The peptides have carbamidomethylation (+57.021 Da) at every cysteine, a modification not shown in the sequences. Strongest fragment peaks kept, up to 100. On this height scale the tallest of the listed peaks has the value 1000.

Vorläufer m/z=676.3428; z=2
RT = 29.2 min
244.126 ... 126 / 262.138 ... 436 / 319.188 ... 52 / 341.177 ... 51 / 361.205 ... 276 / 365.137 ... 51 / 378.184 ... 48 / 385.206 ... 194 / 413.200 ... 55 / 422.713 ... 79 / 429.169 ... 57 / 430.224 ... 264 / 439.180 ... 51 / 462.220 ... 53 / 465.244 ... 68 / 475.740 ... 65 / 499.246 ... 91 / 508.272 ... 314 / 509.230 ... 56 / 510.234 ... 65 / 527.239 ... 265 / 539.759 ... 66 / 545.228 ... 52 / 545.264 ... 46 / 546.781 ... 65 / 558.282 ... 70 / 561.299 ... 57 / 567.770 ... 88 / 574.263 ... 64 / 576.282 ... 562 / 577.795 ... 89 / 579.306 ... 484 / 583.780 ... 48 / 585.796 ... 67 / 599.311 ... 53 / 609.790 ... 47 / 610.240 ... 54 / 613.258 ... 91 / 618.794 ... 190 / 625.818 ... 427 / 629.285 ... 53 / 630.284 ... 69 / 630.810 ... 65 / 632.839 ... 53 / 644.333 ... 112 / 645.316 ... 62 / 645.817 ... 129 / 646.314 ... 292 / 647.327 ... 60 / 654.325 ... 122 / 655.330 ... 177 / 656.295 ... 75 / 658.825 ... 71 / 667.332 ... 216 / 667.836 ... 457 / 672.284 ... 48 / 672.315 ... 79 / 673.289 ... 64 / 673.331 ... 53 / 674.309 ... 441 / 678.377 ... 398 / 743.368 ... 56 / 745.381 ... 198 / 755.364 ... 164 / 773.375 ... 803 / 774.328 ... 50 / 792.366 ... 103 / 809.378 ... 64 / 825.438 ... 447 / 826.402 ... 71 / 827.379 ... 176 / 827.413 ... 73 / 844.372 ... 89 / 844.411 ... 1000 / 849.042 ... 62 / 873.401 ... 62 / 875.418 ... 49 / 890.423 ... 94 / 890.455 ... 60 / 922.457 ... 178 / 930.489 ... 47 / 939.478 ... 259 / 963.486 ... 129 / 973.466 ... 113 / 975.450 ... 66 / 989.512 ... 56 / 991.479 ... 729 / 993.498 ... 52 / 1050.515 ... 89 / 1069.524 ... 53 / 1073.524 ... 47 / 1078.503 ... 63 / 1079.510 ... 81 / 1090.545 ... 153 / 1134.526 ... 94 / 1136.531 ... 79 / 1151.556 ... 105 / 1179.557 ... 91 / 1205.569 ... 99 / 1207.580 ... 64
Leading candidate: not identified
Measured neutral mass: 1350.671 Da

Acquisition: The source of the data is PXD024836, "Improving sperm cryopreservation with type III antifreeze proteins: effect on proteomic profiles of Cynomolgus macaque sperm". Conditions of this sample: organism: Macaca fascicularis; material: sperm. The protease used was trypsin. What were the spectra measured on? timsTOF Pro.